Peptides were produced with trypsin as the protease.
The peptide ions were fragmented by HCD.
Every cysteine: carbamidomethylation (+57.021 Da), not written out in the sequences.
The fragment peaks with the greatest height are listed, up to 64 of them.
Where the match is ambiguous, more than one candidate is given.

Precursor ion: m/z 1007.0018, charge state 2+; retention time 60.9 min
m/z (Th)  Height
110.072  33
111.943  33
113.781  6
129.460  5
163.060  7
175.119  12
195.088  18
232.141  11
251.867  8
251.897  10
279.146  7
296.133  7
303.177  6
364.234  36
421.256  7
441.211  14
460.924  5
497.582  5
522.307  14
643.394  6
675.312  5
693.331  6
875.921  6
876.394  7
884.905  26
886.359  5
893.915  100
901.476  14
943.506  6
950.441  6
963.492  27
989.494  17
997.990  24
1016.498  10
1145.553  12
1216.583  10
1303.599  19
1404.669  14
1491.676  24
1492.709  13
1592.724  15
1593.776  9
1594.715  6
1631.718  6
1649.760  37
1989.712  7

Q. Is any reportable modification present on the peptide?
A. No, none to report.

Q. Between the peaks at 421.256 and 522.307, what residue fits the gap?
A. Gap: 101.051 | Match: threonine (T) | Residue mass: 101.048

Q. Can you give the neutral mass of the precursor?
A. 2011.989 Da = 2 × (m/z − 1.00728).

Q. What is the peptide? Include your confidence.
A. LIHGTSTSAEDEENIIQR
Estimated confidence: 99%

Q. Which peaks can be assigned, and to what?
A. 110.072 (imm(H)), 175.119 (y1), 195.088 (int(HG)), 296.133 (int(HGT)), 303.177 (y2), 364.234 (b3), 421.256 (b4), 522.307 (b5), 643.394 (y5), 884.905 (y16-H2O(2+)), 893.915 (y16(2+)), 901.476 (y7), 950.441 (y17(2+)), 997.990 (p-H2O(2+)), 1016.498 (y8), 1145.553 (y9), 1216.583 (y10), 1303.599 (y11), 1404.669 (y12), 1491.676 (y13), 1592.724 (y14), 1631.718 (y15-H2O), 1649.760 (y15)

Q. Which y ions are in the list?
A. y1, y2, y5, y7, y8, y9, y10, y11, y12, y13, y14, y15, y16 and y17.